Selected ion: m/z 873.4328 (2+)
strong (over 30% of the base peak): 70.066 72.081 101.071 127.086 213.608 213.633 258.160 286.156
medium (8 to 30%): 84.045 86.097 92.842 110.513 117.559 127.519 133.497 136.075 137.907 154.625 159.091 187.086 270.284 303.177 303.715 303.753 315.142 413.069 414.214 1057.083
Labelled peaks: y2 +QR at 303.177 | b2 +VW at 286.156 | b3 +Q at 414.214 | a2 at 258.160 | immonium P at 70.066 | immonium V at 72.081 | immonium Q-NH3 at 84.045 | immonium L/I at 86.097 | immonium Q at 101.071 | immonium Y at 136.075 | immonium W at 159.091
Interpretation: VWQPYGDQPITSAQR
Posterior probability: 60%
Other contenders: something unlisted (prob. 40%)
Observed mass: 1744.851 Da

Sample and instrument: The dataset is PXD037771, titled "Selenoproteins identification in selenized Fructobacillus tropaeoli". This one is from Fructobacillus tropaeoli. The sample: strain: CRL 2034; material: cell-free extract; medium: MRSf; time: 24 h growth; extract: size-exclusion chromatography selenium peak fraction, trypsin digest. Protease used: trypsin. Fragmentation was carried out by HCD, with Q Exactive HF as the instrument.